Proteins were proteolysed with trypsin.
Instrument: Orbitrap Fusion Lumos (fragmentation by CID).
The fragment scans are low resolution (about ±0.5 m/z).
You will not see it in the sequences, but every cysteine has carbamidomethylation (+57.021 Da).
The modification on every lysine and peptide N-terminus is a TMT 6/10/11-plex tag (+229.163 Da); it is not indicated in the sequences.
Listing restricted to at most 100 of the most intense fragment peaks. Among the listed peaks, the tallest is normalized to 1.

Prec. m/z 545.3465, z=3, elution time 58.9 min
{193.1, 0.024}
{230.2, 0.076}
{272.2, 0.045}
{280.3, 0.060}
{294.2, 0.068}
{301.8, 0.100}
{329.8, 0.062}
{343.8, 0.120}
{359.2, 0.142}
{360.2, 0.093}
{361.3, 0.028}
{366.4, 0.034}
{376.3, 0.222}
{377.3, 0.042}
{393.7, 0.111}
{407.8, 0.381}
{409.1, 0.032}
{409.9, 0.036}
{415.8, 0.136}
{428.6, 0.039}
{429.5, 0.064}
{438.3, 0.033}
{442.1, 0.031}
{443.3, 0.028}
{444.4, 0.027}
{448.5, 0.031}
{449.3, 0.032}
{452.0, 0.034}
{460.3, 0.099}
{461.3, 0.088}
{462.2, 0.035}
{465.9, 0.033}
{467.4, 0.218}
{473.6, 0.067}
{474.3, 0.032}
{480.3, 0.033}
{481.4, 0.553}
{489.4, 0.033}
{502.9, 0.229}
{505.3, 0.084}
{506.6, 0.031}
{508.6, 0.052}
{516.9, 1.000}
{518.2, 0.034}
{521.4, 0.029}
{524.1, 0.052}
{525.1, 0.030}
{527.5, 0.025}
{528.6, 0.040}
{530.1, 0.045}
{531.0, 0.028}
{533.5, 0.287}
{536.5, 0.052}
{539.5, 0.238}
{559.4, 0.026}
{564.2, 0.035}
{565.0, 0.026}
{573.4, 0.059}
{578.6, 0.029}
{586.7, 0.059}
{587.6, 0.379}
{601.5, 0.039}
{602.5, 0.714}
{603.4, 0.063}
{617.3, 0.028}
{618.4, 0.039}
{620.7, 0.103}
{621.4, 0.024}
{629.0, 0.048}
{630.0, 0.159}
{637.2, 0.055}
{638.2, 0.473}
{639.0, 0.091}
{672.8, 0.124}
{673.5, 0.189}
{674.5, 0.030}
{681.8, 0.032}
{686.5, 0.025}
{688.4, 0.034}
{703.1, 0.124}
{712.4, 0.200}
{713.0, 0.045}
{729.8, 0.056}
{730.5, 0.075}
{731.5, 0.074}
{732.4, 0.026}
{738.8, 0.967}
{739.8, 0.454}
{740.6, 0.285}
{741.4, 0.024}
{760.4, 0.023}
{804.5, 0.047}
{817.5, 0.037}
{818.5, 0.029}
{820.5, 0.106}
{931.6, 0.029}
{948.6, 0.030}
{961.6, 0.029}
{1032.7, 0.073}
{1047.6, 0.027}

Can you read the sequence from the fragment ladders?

Neutral mass 1633.018 Da (precursor m/z 545.3465, 3+).

y ions, from the C-terminus, starting at water plus a proton (19.018):
y1 376.3: +357.3 = K(+229.16)
y2 505.3: +129.0 = E
y3 602.5: +97.2 = P
y4 673.5: +71.0 = A
y5 820.5: +147.0 = F
y6 948.6: +128.1 = Q
y7 1047.6: +99.0 = V
From: last y ion; to: whole peptide (MH+); difference: 586.4 = K(+229.16) with the terminal +229.16

The b ladder begins at 1.007 (a proton) and is read from the N-terminus:
b1 587.6: +586.6 = K(+229.16) with the terminal +229.16
b2 686.5: +98.9 = V
b4 961.6: +275.1 = perhaps C(+57.02) + D, or F + Q, or M(+15.99) + Q (order unknown)
b5 1032.7: +71.1 = A
Final b -> MH+ less water: 583.3 = a stretch that the mass alone does not identify

The peptide assignment is KVQFAPEK, for which the calculated mass is 1633.017 Da.

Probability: 99%
Fragment ions: {"y3 2+": 301.8, "b2 2+": 343.8, "y1-NH3": 359.2, "y1": 376.3, "y1 isotope": 377.3, "b3 2+": 407.8, "b4 2+": 481.4, "y2": 505.3, "b5 2+": 516.9, "precursor-H2O 3+": 539.5, "b1": 587.6, "y3": 602.5, "y3 isotope": 603.4, "b7 2+": 630.0, "y4": 673.5, "y4 isotope": 674.5, "b2": 686.5, "y5": 820.5, "y6": 948.6, "b4": 961.6, "b5": 1032.7, "y7": 1047.6}